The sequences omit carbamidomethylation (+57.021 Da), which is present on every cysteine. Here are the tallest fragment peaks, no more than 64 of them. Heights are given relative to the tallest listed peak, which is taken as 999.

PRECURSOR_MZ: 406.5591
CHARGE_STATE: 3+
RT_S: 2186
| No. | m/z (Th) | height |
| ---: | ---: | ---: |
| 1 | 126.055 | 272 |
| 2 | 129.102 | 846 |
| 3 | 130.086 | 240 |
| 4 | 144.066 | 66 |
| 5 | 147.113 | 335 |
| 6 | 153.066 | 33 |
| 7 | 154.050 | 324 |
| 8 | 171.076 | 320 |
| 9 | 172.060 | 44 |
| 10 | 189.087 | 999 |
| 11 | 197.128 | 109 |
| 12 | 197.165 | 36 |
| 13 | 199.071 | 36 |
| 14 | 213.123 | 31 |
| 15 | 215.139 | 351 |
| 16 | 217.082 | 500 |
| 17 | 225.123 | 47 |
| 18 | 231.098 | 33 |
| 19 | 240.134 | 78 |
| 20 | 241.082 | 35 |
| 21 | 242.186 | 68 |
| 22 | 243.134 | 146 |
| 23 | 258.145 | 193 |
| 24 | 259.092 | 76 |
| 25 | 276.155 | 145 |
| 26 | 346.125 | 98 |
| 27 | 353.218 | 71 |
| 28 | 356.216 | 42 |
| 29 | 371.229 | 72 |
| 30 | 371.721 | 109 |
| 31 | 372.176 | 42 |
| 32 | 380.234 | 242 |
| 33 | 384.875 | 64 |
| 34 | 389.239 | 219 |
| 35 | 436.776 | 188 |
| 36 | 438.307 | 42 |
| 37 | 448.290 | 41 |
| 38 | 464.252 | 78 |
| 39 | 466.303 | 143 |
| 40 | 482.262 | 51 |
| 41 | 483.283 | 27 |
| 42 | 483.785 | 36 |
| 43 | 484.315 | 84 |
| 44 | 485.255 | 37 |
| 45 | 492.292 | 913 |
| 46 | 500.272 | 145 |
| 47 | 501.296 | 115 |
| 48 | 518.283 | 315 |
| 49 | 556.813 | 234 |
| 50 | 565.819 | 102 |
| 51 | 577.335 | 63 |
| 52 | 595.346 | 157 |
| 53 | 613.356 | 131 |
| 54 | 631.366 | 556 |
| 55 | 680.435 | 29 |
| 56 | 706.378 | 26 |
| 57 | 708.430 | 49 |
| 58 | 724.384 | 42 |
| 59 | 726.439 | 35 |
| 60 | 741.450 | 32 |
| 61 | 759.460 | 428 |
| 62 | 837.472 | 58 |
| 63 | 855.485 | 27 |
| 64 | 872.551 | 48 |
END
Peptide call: SEEIKIELEK
Confidence in the match: 0.99
PTMs: none | Elemental formula: C53H92N12O20 | Calculated mass: 1216.6551 Da | Matched intensity: 77% | Bond coverage: 9 of 9 | From protein: HAUS augmin-like complex subunit 1 (HAUS1, Q96CS2) | Protein positions: 133-142 | Organism: Homo sapiens | Observed mass: 1216.655 Da
Interpreted peaks: 129.102 is y1-H2O, 130.086 is y1-NH3, 147.113 is y1, 189.087 is a2, 199.071 is b2-H2O, 215.139 is int(EI-CO), 217.082 is b2, 225.123 is int(EI-H2O), 231.098 is int(EE-CO), 241.082 is int(EE-H2O), 242.186 is int(IK), 243.134 is int(EI), 258.145 is y2-H2O, 259.092 is int(EE), 276.155 is y2, 346.125 is b3, 356.216 is int(IEL), 371.229 is y3-H2O, 371.721 is y6-NH3²⁺, 372.176 is int(EEI), 380.234 is y6²⁺, 389.239 is y3, 436.776 is y7²⁺, 484.315 is int(EIKI), 492.292 is y8-H2O²⁺, 500.272 is y4-H2O, 501.296 is y8²⁺, 518.283 is y4, 556.813 is y9-H2O²⁺, 565.819 is y9²⁺, 613.356 is y5-H2O, 631.366 is y5, 741.450 is y6-H2O, 759.460 is y6, 872.551 is y7

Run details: The sample is from Homo sapiens. The protease here was trypsin. The peptide ions were fragmented by HCD.